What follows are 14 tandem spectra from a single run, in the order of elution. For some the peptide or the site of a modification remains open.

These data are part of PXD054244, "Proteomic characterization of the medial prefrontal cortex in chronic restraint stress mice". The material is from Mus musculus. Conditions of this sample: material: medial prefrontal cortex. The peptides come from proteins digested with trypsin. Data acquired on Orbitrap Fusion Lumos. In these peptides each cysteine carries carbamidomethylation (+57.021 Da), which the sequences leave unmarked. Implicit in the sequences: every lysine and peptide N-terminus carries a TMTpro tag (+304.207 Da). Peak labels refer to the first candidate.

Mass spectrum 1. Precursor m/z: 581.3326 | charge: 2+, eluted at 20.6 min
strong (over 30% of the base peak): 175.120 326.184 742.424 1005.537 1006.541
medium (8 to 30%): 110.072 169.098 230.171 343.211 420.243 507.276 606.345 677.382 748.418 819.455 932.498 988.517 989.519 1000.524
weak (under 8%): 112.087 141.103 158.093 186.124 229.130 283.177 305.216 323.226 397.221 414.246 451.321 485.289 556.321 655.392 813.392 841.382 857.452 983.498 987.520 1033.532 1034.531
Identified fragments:
* 175.120 = y1
* 343.211 = y3
* 414.246 = y4
* 485.289 = y5
* 556.321 = y6
* 655.392 = y7
* 742.424 = y8
* 420.243 = b1
* 507.276 = b2
* 606.345 = b3
* 677.382 = b4
* 748.418 = b5
* 819.455 = b6
* 158.093 = y1-NH3
* 229.130 = y2-NH3
* 326.184 = y3-NH3
* 397.221 = y4-NH3
* 141.103 = internal AP-CO
* 169.098 = internal AP
* 112.087 = Imm-R-NH3
* 305.216 = cleaved tag
Candidate: DSVAAAPAR, 0.99
Chemical formula: C43[13C]7H85N13[15N]2O16
Stretches of unproven order: P7-A8

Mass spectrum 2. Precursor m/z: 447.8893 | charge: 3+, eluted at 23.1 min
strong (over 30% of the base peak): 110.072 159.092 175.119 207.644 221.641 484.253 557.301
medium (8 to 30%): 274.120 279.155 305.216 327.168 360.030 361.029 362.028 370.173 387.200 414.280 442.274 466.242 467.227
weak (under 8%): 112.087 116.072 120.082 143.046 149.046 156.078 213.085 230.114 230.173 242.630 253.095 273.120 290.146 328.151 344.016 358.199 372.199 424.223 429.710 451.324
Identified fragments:
* 175.119 = y1
* 290.146 = y2
* 387.200 = y3
* 484.253 = y4
* 242.630 = y4 2+
* 442.274 = b1
* 221.641 = b1 2+
* 557.301 = b2
* 279.155 = b2 2+
* 372.199 = b3 2+
* 429.710 = b4 2+
* 273.120 = y2-NH3
* 370.173 = y3-NH3
* 466.242 = y4-H2O
* 467.227 = y4-NH3
* 414.280 = a1
* 110.072 = Imm-H
* 112.087 = Imm-R-NH3
* 159.092 = Imm-W
* 305.216 = cleaved tag
Candidate: HDWDPPDR, 0.99
Chemical formula: C53[13C]7H85N15[15N]2O18
Stretches of unproven order: none

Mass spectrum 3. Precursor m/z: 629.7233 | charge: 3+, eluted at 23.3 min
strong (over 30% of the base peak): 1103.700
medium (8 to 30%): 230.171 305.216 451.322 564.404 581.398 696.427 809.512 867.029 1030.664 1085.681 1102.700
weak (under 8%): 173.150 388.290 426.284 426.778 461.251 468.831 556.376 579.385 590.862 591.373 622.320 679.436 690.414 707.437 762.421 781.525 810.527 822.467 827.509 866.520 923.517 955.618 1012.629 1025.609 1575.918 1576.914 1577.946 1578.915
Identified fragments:
* 451.322 = y1
* 579.385 = y2
* 707.437 = y3
* 822.467 = y4
* 923.517 = y5
* 426.284 = b2 2+
* 590.862 = b5 2+
* 690.414 = y3-NH3
* 305.216 = cleaved tag
Candidate: KNITDQQK, 0.90
Chemical formula: C64[13C]21H146N16[15N]6O24
Stretches of unproven order: K1-N2

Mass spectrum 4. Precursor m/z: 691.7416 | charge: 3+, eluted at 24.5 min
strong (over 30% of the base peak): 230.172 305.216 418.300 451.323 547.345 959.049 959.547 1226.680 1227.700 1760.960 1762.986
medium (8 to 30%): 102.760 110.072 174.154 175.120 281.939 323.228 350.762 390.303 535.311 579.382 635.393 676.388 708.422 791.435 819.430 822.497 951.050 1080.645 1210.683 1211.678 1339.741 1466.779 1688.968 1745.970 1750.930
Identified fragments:
* 451.323 = y1
* 579.382 = y2
* 708.422 = y3
* 635.393 = y5 2+
* 418.300 = b1
* 547.345 = b2
* 676.388 = b3
* 390.303 = a1
* 305.216 = cleaved tag
Candidate: IEEQKEEQK, 0.99
Chemical formula: C72[13C]21H156N16[15N]6O29
Stretches of unproven order: K5-E6

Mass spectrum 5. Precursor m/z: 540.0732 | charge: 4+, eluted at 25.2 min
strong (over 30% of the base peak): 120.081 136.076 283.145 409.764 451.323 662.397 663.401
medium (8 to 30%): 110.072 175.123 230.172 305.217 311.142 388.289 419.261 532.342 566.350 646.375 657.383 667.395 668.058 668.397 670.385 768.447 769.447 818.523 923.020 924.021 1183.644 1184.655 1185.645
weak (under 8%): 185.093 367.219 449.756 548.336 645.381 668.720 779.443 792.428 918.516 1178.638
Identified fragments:
* 175.123 = y1
* 818.523 = y4
* 409.764 = y4 2+
* 419.261 = b1
* 532.342 = b2
* 792.428 = b4
* 670.385 = b6 2+
* 645.381 = b3-H2O
* 305.217 = cleaved tag
Candidate: NLMEKDPNKR, 0.90
Chemical formula: C75[13C]21H164N20[15N]6O26S
Stretches of unproven order: M3-E4, K5-D6, P7-K9

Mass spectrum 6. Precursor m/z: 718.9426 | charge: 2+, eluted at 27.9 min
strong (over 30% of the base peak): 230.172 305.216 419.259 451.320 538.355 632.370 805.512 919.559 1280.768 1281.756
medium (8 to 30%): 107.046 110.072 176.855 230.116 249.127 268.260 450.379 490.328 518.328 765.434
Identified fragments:
* 451.320 = y1
* 538.355 = y2
* 805.512 = y5
* 919.559 = y7
* 419.259 = b1
* 518.328 = b2
* 632.370 = b4
* 490.328 = a2
* 305.216 = cleaved tag
Candidate: NVGGPGLSK, 0.99
Chemical formula: C51[13C]14H111N13[15N]4O18
Stretches of unproven order: P5-L7

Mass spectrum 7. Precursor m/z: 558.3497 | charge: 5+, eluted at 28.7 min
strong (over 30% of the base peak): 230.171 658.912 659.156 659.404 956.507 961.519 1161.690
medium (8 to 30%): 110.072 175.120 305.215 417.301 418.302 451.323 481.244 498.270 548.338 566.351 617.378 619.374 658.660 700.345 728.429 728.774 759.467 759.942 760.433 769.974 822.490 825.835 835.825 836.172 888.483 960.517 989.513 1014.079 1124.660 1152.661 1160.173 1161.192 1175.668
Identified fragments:
* 451.323 = y1
* 566.351 = y2
* 418.302 = b1
* 548.338 = y2-H2O
* 617.378 = b5-NH3 2+
* 305.215 = cleaved tag
Candidate: IKEDRPITIKDDK, 0.90
Chemical formula: C100[13C]28H219N23[15N]8O35
Stretches of unproven order: K2-D11

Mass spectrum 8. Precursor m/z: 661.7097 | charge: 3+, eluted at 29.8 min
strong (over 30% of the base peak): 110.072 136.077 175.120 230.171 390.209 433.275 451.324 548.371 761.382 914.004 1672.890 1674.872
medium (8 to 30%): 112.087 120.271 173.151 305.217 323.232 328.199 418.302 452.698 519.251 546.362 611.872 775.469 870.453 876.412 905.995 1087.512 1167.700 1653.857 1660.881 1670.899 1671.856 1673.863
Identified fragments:
* 175.120 = y1
* 390.209 = y3
* 519.251 = y4
* 761.382 = y6
* 876.412 = y7
* 433.275 = b1
* 546.362 = b2
* 611.872 = b5 2+
* 112.087 = Imm-R-NH3
* 305.217 = cleaved tag
Candidate: QIEKDLEEQSR, 0.99
Chemical formula: C72[13C]14H145N19[15N]4O29
Stretches of unproven order: E3-K4, L6-E7, Q9-S10

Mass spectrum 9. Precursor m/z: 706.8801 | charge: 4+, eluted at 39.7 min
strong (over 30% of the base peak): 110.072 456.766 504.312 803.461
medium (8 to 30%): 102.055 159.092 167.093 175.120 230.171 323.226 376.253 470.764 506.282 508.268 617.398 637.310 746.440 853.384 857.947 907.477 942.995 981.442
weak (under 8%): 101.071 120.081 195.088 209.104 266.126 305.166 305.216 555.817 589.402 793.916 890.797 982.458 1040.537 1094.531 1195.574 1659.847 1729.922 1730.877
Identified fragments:
* 175.120 = y1
* 907.477 = y16 2+
* 376.253 = b1
* 504.312 = b2
* 746.440 = b4
* 506.282 = b6 2+
* 266.126 = internal QH
* 101.071 = Imm-Q
* 102.055 = Imm-E
* 110.072 = Imm-H
* 120.081 = Imm-F
* 159.092 = Imm-W
* 305.216 = cleaved tag
Candidate: AQELQHPEFARAGQQAGLQVWR, 0.60

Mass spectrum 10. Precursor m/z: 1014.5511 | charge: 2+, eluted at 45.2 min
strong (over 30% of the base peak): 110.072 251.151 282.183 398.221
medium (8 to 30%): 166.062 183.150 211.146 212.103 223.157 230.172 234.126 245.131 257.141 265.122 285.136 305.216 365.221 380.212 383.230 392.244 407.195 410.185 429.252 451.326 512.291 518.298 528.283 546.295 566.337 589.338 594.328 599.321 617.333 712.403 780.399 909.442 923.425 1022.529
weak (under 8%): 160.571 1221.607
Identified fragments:
* 451.326 = y1
* 566.337 = y2
* 392.244 = b1
* 594.328 = b3
* 780.399 = b5
* 909.442 = b6
* 1022.529 = b7
* 1221.607 = b9
* 305.216 = cleaved tag
Candidate: SAMADEIQAQLDK, 0.90
Chemical formula: C74[13C]14H148N18[15N]4O29S
Stretches of unproven order: A2-M3, A4-D5, Q8-A9, Q10-L11

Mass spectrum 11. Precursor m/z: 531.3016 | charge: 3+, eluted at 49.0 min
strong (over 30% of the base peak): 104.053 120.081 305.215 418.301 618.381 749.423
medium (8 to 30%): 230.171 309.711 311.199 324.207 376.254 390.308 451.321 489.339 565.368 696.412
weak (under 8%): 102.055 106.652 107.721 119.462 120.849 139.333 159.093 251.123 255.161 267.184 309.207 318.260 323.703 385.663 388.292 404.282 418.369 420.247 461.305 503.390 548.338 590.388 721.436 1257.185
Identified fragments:
* 451.321 = y1
* 565.368 = y2
* 696.412 = y3
* 376.254 = b1
* 489.339 = b2
* 618.381 = b3
* 749.423 = b4
* 548.338 = y2-NH3
* 590.388 = a3
* 102.055 = Imm-E
* 104.053 = Imm-M
* 120.081 = Imm-F
* 305.215 = cleaved tag
Candidate: AIEMFMNK, 0.99
Chemical formula: C59[13C]14H120N12[15N]4O18S2
Stretches of unproven order: none

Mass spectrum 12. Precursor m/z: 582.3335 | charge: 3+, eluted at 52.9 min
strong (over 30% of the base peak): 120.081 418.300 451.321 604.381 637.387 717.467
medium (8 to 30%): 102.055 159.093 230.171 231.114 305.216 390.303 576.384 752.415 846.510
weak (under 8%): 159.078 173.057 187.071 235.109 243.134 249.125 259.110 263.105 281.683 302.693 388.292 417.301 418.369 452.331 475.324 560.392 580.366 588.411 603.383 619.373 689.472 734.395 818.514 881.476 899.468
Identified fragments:
* 451.321 = y1
* 580.366 = y2
* 637.387 = y3
* 752.415 = y4
* 418.300 = b1
* 604.381 = b2
* 717.467 = b3
* 846.510 = b4
* 281.683 = y2-H2O 2+
* 619.373 = y3-H2O
* 881.476 = y5-H2O
* 390.303 = a1
* 576.384 = a2
* 689.472 = a3
* 818.514 = a4
* 159.078 = internal GE-CO
* 173.057 = internal DG
* 187.071 = internal GE
* 235.109 = internal FD-CO
* 243.134 = internal IE
* 263.105 = internal FD
* 102.055 = Imm-E
* 120.081 = Imm-F
* 159.093 = Imm-W
* 305.216 = cleaved tag
Candidate: LWIEFDGEK, 0.99
Chemical formula: C70[13C]14H127N13[15N]4O22
Stretches of unproven order: none

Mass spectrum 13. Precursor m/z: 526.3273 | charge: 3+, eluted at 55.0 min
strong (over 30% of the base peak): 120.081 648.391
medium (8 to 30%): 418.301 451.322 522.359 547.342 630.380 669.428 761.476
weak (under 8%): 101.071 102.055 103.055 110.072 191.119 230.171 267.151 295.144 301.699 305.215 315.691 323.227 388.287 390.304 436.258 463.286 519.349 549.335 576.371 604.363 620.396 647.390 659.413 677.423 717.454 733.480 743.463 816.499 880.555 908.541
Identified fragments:
* 451.322 = y1
* 522.359 = y2
* 669.428 = y3
* 816.499 = y4
* 418.301 = b1
* 547.342 = b2
* 648.391 = b3
* 761.476 = b4
* 908.541 = b5
* 630.380 = b3-H2O
* 743.463 = b4-H2O
* 390.304 = a1
* 519.349 = a2
* 620.396 = a3
* 733.480 = a4
* 880.555 = a5
* 267.151 = internal FF-CO
* 295.144 = internal FF
* 102.055 = Imm-E
* 120.081 = Imm-F
* 305.215 = cleaved tag
Candidate: LETIFFAK, 0.99
Chemical formula: C64[13C]14H123N11[15N]4O18
Stretches of unproven order: none

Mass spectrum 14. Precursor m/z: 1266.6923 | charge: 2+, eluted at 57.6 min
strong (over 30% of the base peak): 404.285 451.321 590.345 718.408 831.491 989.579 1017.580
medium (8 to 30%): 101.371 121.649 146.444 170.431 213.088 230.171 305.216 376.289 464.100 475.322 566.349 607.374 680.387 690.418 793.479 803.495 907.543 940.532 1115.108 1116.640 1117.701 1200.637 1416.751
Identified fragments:
* 451.321 = y1
* 566.349 = y2
* 680.387 = y3
* 793.479 = y4
* 1416.751 = y9
* 404.285 = b1
* 475.322 = b2
* 590.345 = b3
* 718.408 = b4
* 831.491 = b5
* 1017.580 = b6
* 1116.640 = b7
* 376.289 = a1
* 803.495 = a5
* 989.579 = a6
* 213.088 = internal PD
* 305.216 = cleaved tag
Candidate: VADQLWVPDTYFLNDK, 0.99
Chemical formula: C106[13C]14H180N22[15N]4O33
Stretches of unproven order: P8-F12